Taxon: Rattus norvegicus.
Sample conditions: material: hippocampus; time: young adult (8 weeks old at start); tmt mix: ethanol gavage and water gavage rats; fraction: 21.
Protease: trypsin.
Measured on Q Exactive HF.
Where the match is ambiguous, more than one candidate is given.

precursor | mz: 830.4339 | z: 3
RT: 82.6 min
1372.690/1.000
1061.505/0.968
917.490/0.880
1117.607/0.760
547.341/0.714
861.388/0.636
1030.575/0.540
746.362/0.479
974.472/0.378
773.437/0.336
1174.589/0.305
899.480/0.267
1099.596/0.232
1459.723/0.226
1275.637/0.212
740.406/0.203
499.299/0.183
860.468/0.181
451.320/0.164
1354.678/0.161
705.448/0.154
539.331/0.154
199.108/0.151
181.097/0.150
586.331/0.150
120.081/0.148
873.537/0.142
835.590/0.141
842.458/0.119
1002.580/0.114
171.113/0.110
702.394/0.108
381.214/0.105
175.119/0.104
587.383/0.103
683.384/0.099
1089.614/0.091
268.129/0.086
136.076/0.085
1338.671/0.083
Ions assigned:
- y1, 175.119
- y4, 499.299
- y5, 586.331
- y6, 746.362
- y7, 861.388
- y8, 974.472
- y9, 1061.505
- y10, 1174.589
- y11, 1275.637
- y12, 1372.690
- y13, 1459.723
- b2, 547.341
- b4, 773.437
- b5, 860.468
- b6, 917.490
- b7, 1030.575
- b8, 1117.607
- y12-H2O, 1354.678
- b5-H2O, 842.458
- b6-H2O, 899.480
- b8-H2O, 1099.596
- a7, 1002.580
- a8, 1089.614
- int GL, 171.113
- int PT-H2O, 181.097
- int PT, 199.108
ID: (+304.21)-LEPESGLSPTLSLDC(+57.02)SPNLR
Confidence: 99%
Modifications: a TMTpro tag on the N-terminus and carbamidomethylation on C15 | Bonds covered: 15 of 19 | Protein: 5-cytosine rRNA methyltransferase NSUN4 (Nsun4, D4A099) | Position in protein: 187-206 | Order not shown by the fragments: L1-E2, P3-E4, P17-L19